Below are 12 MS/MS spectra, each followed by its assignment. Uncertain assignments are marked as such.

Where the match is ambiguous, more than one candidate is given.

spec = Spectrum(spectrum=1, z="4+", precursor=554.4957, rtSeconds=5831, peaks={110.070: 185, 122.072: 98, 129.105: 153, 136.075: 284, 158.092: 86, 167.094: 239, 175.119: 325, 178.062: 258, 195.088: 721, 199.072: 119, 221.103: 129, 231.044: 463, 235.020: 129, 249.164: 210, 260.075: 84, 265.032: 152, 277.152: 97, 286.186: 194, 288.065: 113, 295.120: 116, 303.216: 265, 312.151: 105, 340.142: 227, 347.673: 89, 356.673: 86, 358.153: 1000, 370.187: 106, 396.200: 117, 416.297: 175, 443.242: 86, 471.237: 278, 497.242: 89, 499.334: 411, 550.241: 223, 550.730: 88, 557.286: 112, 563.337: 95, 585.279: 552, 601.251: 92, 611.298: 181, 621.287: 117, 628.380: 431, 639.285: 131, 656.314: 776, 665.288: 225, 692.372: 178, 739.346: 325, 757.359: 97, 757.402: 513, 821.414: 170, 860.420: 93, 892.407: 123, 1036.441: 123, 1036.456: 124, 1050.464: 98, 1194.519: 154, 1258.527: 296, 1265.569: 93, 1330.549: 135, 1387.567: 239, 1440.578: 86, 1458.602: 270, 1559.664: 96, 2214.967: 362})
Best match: GHYLNATAGTC(+305.07)EEM(+15.99)IKR, 0.45; alternatively GHYLNATAGTC(+305.07)EEM(+15.99)LKR, 0.45
I/L variants: identical fragment masses.
Fragment matches for the leading candidate:
immonium H	110.070
immonium Y	136.075
y1-NH3	158.092
a2	167.094
y1	175.119
b2	195.088
internal YL	277.152
y2-NH3	286.186
y2	303.216
b3-H2O	340.142
b3	358.153
y3	416.297
a4	443.242
b4	471.237
y4-CH4SO	499.334
precursor-NH3++++	550.241
a5	557.286
y4	563.337
b5	585.279
y5-CH4SO	628.380
b6-NH3	639.285
b6	656.314
y5	692.372
b7-H2O	739.346
b7	757.359
y6	821.414
y8	1330.549
y9	1387.567
y10-H2O	1440.578
y10	1458.602
y11	1559.664
precursor	2214.967

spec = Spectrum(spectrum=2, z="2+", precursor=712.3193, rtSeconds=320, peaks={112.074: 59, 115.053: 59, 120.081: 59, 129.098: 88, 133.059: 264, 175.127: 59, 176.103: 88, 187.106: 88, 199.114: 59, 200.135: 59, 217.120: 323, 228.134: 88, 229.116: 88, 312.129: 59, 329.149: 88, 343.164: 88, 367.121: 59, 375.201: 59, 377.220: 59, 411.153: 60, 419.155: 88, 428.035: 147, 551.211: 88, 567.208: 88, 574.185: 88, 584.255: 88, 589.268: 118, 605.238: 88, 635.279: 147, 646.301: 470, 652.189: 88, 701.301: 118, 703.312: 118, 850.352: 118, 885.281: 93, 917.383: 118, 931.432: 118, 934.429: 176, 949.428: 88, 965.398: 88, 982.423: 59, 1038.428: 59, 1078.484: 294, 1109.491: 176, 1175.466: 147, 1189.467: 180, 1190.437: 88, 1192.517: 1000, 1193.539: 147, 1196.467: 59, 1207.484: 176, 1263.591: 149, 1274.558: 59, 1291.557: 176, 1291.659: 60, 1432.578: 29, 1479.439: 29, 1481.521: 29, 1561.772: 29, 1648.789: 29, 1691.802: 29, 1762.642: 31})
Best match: GGLDFTKDDENVN, 0.99
Mass error: -1.6 ppm; Share of listed intensity explained: 48%; Backbone bonds with an ion: 7 of 12; Termini: one end was not made by the enzyme
Fragment matches:
immonium F	120.081
y1	133.059
b3	228.134
y3-NH3	329.149
b4	343.164
internal FTK	377.220
b12++	646.301
precursor-H2O++	703.312
y8-NH3	917.383
b9-H2O	931.432
y8	934.429
b9	949.428
b10	1078.484
b11-NH3	1175.466
b11	1192.517
a12	1263.591
b12-NH3	1274.558
b12	1291.557

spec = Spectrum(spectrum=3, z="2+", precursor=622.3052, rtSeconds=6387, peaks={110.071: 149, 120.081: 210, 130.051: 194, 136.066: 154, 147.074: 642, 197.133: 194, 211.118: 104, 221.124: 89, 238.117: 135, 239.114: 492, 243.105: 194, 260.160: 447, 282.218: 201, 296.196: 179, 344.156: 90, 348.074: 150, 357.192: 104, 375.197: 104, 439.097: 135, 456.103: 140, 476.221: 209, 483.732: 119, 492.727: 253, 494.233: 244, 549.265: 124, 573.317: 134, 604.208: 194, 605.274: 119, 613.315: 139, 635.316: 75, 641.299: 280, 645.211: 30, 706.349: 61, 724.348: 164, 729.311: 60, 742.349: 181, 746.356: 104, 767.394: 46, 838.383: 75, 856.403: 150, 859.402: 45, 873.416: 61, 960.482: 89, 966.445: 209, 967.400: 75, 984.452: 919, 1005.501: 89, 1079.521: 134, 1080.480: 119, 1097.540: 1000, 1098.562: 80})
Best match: HTPGTFTNQLQ, 0.98
Mass error: -2.8 ppm; Share of listed intensity explained: 67%; Backbone bonds with an ion: 7 of 10; Termini: one end was not made by the enzyme
Fragment matches:
immonium H	110.071
immonium F	120.081
y1-NH3	130.051
y1	147.074
a2	211.118
b2	239.114
y2	260.160
internal TNQ	344.156
b5-H2O	476.221
b9-H2O++	483.732
b9++	492.727
b5	494.233
b10++	549.265
b6	641.299
b7-H2O	724.348
b7	742.349
b8-H2O	838.383
b8	856.403
b9-H2O	966.445
b9	984.452
y9	1005.501
b10-H2O	1079.521
b10	1097.540

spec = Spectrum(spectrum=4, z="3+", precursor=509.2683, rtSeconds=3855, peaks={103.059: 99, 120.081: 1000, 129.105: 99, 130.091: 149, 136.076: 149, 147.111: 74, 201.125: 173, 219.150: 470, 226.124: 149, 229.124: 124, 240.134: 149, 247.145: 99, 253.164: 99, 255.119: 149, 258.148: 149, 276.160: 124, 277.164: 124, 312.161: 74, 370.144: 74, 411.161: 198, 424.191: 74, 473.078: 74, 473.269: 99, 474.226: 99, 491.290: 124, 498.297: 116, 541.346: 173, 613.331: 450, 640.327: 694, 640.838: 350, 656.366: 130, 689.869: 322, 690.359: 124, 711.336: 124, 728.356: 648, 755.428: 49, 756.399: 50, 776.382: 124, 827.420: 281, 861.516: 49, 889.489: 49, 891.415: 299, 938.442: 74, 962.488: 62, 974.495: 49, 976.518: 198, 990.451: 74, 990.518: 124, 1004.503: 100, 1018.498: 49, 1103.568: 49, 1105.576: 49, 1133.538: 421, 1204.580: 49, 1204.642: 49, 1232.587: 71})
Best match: FVDLLRDDYIEK, 0.99
Mass error: +0.4 ppm; Share of listed intensity explained: 34%; Backbone bonds with an ion: 6 of 11; Termini: one end was not made by the enzyme
Fragment matches:
immonium F	120.081
immonium Y	136.076
y1	147.111
a2	219.150
b2	247.145
y2-H2O	258.148
y2	276.160
y10++	640.327
y11++	689.869
b11++	690.359
y7	938.442
b8	974.495

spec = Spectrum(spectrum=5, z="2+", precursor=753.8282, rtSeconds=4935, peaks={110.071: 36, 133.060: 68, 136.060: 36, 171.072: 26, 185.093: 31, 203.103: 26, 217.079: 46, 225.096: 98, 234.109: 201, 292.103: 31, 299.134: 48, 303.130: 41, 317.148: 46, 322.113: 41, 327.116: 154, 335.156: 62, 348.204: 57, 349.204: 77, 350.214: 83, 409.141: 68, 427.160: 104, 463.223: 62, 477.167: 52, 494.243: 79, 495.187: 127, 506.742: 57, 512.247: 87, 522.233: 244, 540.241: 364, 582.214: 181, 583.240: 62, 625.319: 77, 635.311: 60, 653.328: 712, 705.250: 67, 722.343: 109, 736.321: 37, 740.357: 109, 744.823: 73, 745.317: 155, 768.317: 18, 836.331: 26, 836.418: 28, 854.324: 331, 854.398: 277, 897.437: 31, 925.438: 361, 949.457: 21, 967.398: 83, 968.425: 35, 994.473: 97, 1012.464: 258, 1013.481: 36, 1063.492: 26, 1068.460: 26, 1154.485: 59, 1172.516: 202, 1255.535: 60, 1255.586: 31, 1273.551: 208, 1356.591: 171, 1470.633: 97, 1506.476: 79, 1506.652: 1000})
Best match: HSDSIISNASC(+57.02)TTN, 0.99
Mass error: +0.1 ppm; Share of listed intensity explained: 84%; Backbone bonds with an ion: 11 of 13; Termini: one end was not made by the enzyme
Fragment matches:
immonium H	110.071
y1	133.060
internal TT-H2O	185.093
internal TT	203.103
y2-NH3	217.079
b2	225.096
y2	234.109
y3-H2O	317.148
b3-H2O	322.113
y3	335.156
b4-H2O	409.141
b4	427.160
b9++	463.223
y4-H2O	477.167
y4	495.187
b10++	506.742
a5	512.247
b5-H2O	522.233
b5	540.241
y5	582.214
b6-H2O	635.311
b6	653.328
b7-H2O	722.343
b7	740.357
precursor-H2O++	744.823
precursor-NH3++	745.317
y8-H2O	836.331
y8	854.324
b8	854.398
a9	897.437
b9	925.438
y9	967.398
b10-H2O	994.473
b10	1012.464
y10-NH3	1063.492
b11-H2O	1154.485
b11	1172.516
b12-H2O	1255.535
b12	1273.551
b13-H2O	1356.591
precursor	1506.652

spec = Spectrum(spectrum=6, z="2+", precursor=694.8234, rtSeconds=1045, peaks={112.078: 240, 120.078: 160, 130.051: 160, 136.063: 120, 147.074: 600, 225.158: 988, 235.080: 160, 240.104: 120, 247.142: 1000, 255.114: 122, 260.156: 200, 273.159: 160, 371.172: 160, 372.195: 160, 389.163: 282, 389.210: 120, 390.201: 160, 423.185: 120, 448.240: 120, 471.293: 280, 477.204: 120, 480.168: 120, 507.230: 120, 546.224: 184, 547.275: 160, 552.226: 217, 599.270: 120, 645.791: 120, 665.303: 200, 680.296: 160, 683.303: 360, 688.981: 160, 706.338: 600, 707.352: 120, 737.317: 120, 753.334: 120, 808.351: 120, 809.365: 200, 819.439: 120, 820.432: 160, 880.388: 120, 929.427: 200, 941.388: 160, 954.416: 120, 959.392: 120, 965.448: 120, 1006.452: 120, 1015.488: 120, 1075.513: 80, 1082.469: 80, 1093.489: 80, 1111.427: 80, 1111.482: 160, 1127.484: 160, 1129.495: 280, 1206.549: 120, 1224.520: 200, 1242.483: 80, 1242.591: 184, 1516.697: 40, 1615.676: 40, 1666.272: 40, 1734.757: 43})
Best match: M(+15.99)SSTFIGNSTSIQ, 0.30
Fragment matches:
immonium F	120.078
y1-NH3	130.051
y1	147.074
y2	260.156
internal SSTF	423.185
y4	448.240
b6-H2O	665.303
b6	683.303
y7	706.338
b9	941.388
b11-H2O	1111.482
b11	1129.495
b12	1242.591

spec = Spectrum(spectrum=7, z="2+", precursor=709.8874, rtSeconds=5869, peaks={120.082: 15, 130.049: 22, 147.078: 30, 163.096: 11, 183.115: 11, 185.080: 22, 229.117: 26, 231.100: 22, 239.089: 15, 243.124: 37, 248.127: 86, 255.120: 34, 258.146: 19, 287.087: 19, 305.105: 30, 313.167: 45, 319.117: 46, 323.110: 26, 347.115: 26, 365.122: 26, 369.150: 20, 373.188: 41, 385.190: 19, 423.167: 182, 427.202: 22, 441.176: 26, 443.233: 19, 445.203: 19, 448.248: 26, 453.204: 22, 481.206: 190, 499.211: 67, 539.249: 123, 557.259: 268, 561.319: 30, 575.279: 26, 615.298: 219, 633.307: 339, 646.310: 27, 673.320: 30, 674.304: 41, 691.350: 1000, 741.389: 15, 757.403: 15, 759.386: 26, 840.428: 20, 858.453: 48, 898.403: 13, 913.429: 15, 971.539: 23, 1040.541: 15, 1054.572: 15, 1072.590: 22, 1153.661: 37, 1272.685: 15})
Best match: TGVTATDLVLTVTQ, 0.90
Mass error: -4.4 ppm; Share of listed intensity explained: 13%; Backbone bonds with an ion: 8 of 13; Termini: one end was not made by the enzyme
Fragment matches:
y1-NH3	130.049
y1	147.078
y2-NH3	231.100
y2	248.127
b3	258.146
y4	448.248
y5	561.319
b7	646.310
b8-H2O	741.389
b8	759.386
b9	858.453
b10	971.539
b11-H2O	1054.572
b11	1072.590
b12-H2O	1153.661
b13	1272.685

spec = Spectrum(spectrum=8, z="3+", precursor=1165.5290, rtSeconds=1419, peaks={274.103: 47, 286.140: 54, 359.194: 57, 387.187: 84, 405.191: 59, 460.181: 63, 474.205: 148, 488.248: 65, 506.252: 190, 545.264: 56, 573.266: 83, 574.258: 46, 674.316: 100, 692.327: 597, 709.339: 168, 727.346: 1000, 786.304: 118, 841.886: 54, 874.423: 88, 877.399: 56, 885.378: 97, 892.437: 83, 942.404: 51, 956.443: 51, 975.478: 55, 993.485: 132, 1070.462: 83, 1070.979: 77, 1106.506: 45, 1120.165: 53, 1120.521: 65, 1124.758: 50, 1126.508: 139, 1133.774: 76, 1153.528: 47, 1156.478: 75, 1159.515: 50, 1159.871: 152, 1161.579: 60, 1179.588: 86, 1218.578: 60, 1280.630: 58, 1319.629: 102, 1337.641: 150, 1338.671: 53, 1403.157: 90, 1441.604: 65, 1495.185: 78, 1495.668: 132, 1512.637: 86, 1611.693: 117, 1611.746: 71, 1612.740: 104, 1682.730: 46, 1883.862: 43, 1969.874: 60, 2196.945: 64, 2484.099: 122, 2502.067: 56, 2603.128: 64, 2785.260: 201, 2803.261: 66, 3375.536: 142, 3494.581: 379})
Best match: M(+15.99)TPQPGVPAEEC(+57.02)GAAVAAESSTGTWTTVWTDGLT, 0.95
Mass error: -0.1 ppm; Share of listed intensity explained: 74%; Backbone bonds with an ion: 18 of 33; Termini: one end was not made by the enzyme
Fragment matches:
internal TDG	274.103
internal DGL	286.140
y4-H2O	387.187
y4	405.191
internal WTDG	460.181
b4	474.205
internal WTTV	488.248
y5	506.252
y6-H2O	674.316
y6	692.327
b7-H2O	709.339
b7	727.346
y8-H2O	874.423
y8	892.437
y9-H2O	975.478
y9	993.485
b11	1153.528
precursor-H2O+++	1159.515
precursor-NH3+++	1159.871
y10-H2O	1161.579
y10	1179.588
y11	1280.630
y12-H2O	1319.629
y12	1337.641
b14	1441.604
b15	1512.637
b16	1611.693
y15	1612.740
b17	1682.730
y18	1883.862
b20	1969.874
b23-H2O	2196.945
b25-H2O	2484.099
b25	2502.067
b26	2603.128
b28-H2O	2785.260
b28	2803.261
b33	3375.536
precursor	3494.581

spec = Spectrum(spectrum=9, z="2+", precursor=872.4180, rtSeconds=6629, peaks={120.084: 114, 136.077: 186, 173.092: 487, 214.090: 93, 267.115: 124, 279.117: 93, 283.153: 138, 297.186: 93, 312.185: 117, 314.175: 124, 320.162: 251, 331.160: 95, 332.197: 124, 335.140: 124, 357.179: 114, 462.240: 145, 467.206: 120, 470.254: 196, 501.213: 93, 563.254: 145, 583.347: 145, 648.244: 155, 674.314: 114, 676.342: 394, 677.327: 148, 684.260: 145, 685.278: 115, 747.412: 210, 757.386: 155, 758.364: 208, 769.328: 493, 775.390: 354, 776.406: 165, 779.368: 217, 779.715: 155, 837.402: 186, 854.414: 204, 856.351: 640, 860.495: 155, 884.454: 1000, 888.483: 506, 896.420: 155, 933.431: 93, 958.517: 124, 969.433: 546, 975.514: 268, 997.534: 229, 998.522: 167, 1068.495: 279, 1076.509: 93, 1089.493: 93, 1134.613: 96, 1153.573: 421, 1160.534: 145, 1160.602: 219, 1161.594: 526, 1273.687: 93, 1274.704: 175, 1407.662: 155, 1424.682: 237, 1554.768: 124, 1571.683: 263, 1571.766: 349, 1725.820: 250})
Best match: DLYGNIVLSGGSTM(+15.99)FPG, 0.90
Mass error: +1.7 ppm; Share of listed intensity explained: 41%; Backbone bonds with an ion: 7 of 16; Termini: one end was not made by the enzyme
Fragment matches:
immonium Y	136.077
y2	173.092
y3	320.162
b5	563.254
b6	676.342
b7-H2O	757.386
b7-NH3	758.364
y8	769.328
b7	775.390
y9	856.351
b8	888.483
y10	969.433
b9	975.514
y11	1068.495
b14-NH3	1407.662
b14	1424.682
b15	1571.766

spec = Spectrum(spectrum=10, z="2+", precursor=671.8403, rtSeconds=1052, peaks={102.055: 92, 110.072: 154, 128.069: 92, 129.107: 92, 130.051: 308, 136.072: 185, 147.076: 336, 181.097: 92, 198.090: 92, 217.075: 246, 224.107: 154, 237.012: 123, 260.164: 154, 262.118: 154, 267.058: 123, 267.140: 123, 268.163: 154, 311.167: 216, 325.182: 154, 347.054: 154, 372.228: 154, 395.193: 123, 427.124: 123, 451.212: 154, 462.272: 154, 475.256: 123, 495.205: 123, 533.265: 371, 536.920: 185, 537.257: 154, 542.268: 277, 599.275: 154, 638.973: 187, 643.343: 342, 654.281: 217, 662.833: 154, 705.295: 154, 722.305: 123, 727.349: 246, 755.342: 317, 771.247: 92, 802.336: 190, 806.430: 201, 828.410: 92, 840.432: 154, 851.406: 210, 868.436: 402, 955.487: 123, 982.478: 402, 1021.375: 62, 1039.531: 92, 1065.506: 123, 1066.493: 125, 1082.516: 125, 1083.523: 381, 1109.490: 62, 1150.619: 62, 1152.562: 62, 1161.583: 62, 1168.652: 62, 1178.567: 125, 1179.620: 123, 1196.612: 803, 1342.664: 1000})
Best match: FLGHNGEINTLQ, 0.99
Mass error: -1.2 ppm; Share of listed intensity explained: 41%; Backbone bonds with an ion: 6 of 11; Termini: one end was not made by the enzyme
Fragment matches:
immonium E	102.055
immonium H	110.072
y1-NH3	130.051
y1	147.076
y2	260.164
y4	475.256
b10-H2O++	533.265
b10++	542.268
precursor-H2O++	662.833
b7	755.342
b8-NH3	851.406
b8	868.436
b9	982.478
b10-H2O	1065.506
b10-NH3	1066.493
y10	1082.516
b10	1083.523
y11-NH3	1178.567
b11	1196.612

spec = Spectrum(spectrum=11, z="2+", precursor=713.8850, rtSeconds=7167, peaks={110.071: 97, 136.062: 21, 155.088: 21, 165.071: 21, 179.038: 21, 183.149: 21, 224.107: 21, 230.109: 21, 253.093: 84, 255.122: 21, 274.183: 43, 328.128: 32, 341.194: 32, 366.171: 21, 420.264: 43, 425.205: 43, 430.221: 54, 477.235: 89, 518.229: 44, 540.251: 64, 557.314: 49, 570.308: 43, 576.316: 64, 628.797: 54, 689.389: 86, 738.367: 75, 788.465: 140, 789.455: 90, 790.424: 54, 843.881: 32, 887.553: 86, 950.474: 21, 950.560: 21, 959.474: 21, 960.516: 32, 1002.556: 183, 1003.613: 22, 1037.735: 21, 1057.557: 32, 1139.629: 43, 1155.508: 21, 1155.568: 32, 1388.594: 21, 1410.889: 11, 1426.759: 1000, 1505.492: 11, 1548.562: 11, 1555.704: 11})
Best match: STVHDVVLVGGSTR, 0.70; alternatively SSIHDVVLVGGSTR, 0.20
Different peptides fit this precursor.
Fragment matches for the leading candidate:
immonium H	110.071
y5	477.235
b5	540.251
y11++	570.308
y6	576.316
y7	689.389
b7	738.367
y8	788.465
y10	1002.556
y11	1139.629
precursor	1426.759

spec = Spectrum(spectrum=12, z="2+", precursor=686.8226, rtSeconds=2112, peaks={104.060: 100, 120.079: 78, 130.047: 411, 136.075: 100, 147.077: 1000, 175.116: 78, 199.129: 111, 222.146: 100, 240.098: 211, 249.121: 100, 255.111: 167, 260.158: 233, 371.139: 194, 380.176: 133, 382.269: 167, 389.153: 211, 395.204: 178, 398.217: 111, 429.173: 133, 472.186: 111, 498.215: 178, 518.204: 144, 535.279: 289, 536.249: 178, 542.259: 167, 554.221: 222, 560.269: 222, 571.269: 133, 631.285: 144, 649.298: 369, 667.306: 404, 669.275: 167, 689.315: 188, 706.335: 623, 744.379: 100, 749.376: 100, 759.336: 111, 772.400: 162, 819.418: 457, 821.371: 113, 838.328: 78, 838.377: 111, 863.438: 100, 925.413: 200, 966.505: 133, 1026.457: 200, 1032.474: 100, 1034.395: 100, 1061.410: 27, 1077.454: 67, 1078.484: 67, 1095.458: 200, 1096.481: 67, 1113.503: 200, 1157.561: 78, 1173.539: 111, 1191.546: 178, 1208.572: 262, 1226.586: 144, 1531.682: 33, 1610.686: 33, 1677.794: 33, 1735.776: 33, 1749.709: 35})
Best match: MSSTFIGNSTSIQ, 0.99
Mass error: -2.5 ppm; Share of listed intensity explained: 55%; Backbone bonds with an ion: 8 of 12; Termini: one end was not made by the enzyme
Fragment matches:
immonium F	120.079
y1-NH3	130.047
y1	147.077
y2	260.158
b4-H2O	389.153
y5	535.279
b5	554.221
b6-H2O	649.298
b6	667.306
y7-NH3	689.315
y7	706.335
y8	819.418
b8	838.377
b9	925.413
y9	966.505
b10	1026.457
b11-H2O	1095.458
b11-NH3	1096.481
b11	1113.503
b12-H2O	1208.572
b12	1226.586

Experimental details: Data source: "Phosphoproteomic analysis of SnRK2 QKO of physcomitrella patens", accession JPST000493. Enzyme used for proteolysis: trypsin. What were the spectra measured on? TripleTOF 5600.